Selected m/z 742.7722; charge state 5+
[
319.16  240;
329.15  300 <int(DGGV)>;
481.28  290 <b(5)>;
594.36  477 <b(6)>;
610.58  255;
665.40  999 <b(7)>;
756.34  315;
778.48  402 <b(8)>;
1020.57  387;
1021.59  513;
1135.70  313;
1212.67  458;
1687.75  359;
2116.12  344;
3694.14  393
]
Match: APLAQIAINAGYDGGVVVNEVEKHEGHFGFNASNGK 60%; or another sequence or form 40%
Measured neutral mass: 3708.825 Da

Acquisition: The sample: organism: Helicobacter pylori. Peptides were generated by digestion with trypsin.